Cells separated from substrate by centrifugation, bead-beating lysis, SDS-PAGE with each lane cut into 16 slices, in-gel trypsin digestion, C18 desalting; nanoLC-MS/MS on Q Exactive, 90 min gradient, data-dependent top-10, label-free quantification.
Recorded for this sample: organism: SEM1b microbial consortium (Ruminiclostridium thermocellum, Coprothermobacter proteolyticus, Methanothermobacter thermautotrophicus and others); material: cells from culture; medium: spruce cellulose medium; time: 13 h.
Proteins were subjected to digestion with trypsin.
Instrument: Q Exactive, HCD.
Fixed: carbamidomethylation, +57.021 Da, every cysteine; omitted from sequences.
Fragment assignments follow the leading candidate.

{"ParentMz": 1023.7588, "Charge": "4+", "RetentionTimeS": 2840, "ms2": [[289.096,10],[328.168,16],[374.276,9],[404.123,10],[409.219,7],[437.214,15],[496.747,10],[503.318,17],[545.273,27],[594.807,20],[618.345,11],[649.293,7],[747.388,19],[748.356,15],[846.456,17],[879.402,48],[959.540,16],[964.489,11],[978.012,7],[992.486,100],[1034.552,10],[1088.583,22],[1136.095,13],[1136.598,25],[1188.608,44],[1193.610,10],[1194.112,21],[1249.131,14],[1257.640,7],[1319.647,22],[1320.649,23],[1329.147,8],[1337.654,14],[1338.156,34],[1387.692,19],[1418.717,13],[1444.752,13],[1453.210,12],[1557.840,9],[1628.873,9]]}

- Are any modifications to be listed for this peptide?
  No modification to report.

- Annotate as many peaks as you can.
  y3 +KVK at 374.276; y4 +E at 503.318; y5 +D at 618.345; y6 +E at 747.388; y7 +V at 846.456; y8 +L at 959.540; y9 +E at 1088.583; y12 +ENI at 1444.752; y13 +I at 1557.840; y14 +A at 1628.873; y20++ at 1136.095; y21++ +D at 1193.610; y22++ +Q at 1257.640; y23++ +C at 1337.654; b4 at 437.214; b6 +PD at 649.293; b7 +V at 748.356; b8 +M at 879.402; b9 +L at 992.486; b9++ at 496.747; b10++ +P at 545.273; b11 +V at 1188.608; b11++ at 594.807; b12 +M at 1319.647; b13 +V at 1418.717; y22-NH3++ at 1249.131; y23-NH3++ at 1329.147; a4 at 409.219; a9 at 964.489; internal CQ at 289.096; internal PVM at 328.168; internal CQD at 404.123; y20++ iso1 at 1136.598; y21++ iso1 at 1194.112; b12 iso1 at 1320.649; y23++ iso1 at 1338.156

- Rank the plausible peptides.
  IGEHPDVMLPVMVCQDGFITSHAIENIELVEDEKVK
Estimated probability: 99%

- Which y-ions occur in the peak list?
  y3, y4, y5, y6, y7, y8, y9, y12, y13, y14, y20, y21, y22 and y23.

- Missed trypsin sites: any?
  Cleavage did not occur after K34; the total is 1.

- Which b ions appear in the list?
  b4, b6, b7, b8, b9, b10, b11, b12 and b13.

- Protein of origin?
  Pyruvate flavodoxin/ferredoxin oxidoreductase domain protein (Cthe_2392, A3DI15, Acetivibrio thermocellus), residues 153 to 188.